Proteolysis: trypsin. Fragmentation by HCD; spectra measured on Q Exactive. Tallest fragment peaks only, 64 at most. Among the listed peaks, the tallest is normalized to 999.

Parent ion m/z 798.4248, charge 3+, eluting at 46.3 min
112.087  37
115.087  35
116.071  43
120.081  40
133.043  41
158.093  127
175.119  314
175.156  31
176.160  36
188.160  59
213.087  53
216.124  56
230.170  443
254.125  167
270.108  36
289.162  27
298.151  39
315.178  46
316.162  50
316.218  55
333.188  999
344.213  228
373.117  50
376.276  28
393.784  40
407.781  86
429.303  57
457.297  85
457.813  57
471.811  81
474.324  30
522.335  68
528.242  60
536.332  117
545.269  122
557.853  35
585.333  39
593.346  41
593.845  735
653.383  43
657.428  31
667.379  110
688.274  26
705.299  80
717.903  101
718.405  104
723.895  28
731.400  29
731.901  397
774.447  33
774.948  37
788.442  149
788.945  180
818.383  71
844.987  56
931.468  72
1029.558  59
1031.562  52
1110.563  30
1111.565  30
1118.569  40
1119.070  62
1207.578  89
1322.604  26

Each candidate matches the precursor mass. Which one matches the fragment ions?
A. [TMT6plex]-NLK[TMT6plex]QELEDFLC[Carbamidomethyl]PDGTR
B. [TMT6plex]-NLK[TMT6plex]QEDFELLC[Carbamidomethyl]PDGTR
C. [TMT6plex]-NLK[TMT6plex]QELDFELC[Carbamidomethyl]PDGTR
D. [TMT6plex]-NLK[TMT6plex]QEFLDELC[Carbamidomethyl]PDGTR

(B)
Counting the matched b and y ions gives 13 for A, 18 for B, 13 for C and 13 for D.

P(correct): 99%
Marked peaks: y_1+ (175.119) | y_3+ (333.188) | y_5+ (545.269) | y_6+ (705.299) | y_7+ (818.383) | y_8+ (931.468) | y_10+ (1207.578) | y_11+ (1322.604) | b_1+ (344.213) | b_2+ (457.297) | b_3++ (407.781) | b_4++ (471.811) | b_5++ (536.332) | b_6++ (593.845) | b_7++ (667.379) | b_8++ (731.901) | b_9++ (788.442) | b_10++ (844.987) | y_1-NH3+ (158.093) | y_3-H2O+ (315.178) | y_3-NH3+ (316.162) | y_5-NH3+ (528.242) | y_6-NH3+ (688.274) | b_6-NH3++ (585.333) | a_1+ (316.218) | a_2+ (429.303) | internal-PD (213.087) | internal-PDG (270.108) | internal-C[Carbamidomethyl]PD (373.117) | immonium R-NH3 (112.087) | immonium F (120.081) | immonium C(cam) (133.043) | intact tag (230.170) | b_9++ isotope (788.945)